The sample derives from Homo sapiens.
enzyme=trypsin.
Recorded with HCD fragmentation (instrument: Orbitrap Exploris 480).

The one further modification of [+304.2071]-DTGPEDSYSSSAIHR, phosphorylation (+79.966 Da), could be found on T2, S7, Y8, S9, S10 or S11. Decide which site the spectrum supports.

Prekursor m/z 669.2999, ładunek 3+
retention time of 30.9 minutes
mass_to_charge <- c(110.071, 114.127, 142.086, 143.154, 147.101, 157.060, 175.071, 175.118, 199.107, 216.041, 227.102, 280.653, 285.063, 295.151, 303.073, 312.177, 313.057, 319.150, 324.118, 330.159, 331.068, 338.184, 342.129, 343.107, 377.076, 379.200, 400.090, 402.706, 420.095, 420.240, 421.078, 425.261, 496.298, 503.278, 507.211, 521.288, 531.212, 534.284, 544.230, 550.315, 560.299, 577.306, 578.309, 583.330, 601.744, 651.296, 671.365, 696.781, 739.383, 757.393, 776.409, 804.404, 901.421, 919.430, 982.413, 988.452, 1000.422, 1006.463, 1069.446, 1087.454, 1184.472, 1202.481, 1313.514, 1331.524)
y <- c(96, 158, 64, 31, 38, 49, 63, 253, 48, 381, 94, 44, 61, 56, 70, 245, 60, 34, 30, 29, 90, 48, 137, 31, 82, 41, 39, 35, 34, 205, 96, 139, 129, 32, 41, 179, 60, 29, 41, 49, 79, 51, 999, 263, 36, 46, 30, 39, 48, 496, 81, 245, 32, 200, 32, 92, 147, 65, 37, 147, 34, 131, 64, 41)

y8 at 1000.422 and b7 at 1006.463 will fit Y8 but will not fit S7. The signal assigned to y7^2 at 379.200 and y7 at 757.393 is compatible with Y8 and not with S9. Fits Y8, not S10: y7^2 at 379.200 and y7 at 757.393. The site is Y8, and the peptide is written [+304.2071]-DTGPEDSY[+79.9663]SSSAIHR.

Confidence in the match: near certain
Explained peaks: 175.118 y1, 312.177 y2, 425.261 y3, 496.298 y4, 583.330 y5, 757.393 y7, 379.200 y7^2, 1000.422 y8, 1087.454 y9, 544.230 y9^2, 1202.481 y10, 601.744 y10^2, 1331.524 y11, 420.240 b1, 521.288 b2, 578.309 b3, 804.404 b5, 919.430 b6, 1006.463 b7, 295.151 y2-NH3, 739.383 y7-H2O, 982.413 y8-H2O, 1069.446 y9-H2O, 1184.472 y10-H2O, 1313.514 y11-H2O, 503.278 b2-H2O, 560.299 b3-H2O, 901.421 b6-H2O, 988.452 b7-H2O, 550.315 a3, 776.409 a5, 157.060 int SS-H2O, 175.071 int SS, 199.107 int PE-CO, 227.102 int PE, 303.073 int SY[+79.9663]-CO, 313.057 int SY[+79.9663]-H2O, 324.118 int PED-H2O, 331.068 int SY[+79.9663], 342.129 int PED, 110.071 immonium H, 216.041 immonium Y(ph)